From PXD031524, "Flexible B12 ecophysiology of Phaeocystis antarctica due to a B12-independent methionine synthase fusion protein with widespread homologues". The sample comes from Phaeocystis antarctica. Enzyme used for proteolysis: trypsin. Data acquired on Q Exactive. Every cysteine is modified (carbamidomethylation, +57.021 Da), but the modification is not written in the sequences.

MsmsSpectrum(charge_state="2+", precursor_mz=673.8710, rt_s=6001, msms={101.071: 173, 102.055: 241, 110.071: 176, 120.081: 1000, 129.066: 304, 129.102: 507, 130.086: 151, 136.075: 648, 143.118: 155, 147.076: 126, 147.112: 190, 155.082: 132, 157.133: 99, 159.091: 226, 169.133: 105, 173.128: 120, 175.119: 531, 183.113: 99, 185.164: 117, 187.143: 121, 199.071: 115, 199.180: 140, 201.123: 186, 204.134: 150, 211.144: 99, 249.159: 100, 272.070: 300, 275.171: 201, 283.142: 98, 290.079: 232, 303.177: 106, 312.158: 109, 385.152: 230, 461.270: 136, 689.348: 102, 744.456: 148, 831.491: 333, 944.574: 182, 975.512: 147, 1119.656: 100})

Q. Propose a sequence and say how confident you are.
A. {"ECLLSGLLSVAGK": "99%"}

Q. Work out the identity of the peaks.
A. 147.112 [y1]; 204.134 [y2]; 275.171 [y3]; 461.270 [y5]; 744.456 [y8]; 831.491 [y9]; 944.574 [y10]; 290.079 [b2]; 129.102 [y1-H2O]; 130.086 [y1-NH3]; 272.070 [b2-H2O]; 385.152 [b3-H2O]; 102.055 [a1]

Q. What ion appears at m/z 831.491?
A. mz=831.491; ion=y9; description=the last 9 residues (SGLLSVAGK), charge 1+

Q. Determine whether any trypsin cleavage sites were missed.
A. The peptide contains none.